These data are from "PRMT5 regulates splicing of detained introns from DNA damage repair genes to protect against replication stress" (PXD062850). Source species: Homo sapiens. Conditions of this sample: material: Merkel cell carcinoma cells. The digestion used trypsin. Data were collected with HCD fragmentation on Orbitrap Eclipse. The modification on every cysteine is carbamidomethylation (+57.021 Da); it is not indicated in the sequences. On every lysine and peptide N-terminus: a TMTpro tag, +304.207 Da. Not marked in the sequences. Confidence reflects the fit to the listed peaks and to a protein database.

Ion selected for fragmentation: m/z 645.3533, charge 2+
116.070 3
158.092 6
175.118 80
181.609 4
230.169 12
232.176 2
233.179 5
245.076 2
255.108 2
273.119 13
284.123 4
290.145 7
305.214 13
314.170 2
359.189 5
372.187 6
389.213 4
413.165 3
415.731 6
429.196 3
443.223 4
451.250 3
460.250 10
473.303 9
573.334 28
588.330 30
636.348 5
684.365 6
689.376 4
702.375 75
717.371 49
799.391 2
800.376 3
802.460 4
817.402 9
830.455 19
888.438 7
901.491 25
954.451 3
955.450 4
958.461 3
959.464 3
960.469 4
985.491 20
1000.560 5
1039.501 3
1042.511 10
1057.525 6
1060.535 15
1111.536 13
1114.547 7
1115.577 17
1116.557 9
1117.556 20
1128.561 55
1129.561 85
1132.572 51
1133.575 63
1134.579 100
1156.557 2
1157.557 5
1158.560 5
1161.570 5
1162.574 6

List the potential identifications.
1) PADEIAVDR (confident)

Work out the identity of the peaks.
175.118: y1; 702.375: y6; 717.371: b4; 588.330: b3; 573.334: y5; 901.491: b6; 830.455: b5; 1115.577: b8; 305.214: tag ion; 273.119: y2-NH3; 460.250: y4; 817.402: y7; 473.303: b2; 290.145: y2; 888.438: y8; 158.092: y1-NH3; 684.365: y6-H2O; 372.187: y3-NH3; 636.348: parent-H2O²⁺; 1000.560: b7; 389.213: y3; 689.376: a4; 802.460: a5; 443.223: y4-NH3; 800.376: y7-NH3; 429.196: int ADEI; 245.076: int DE; 799.391: y7-H2O; 314.170: int EIA

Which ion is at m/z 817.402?
m/z 817.402 is y7: the last 7 residues (DEIAVDR), charge 1+.

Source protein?
Fascin (FSCN1, Q16658), residues 159 to 167.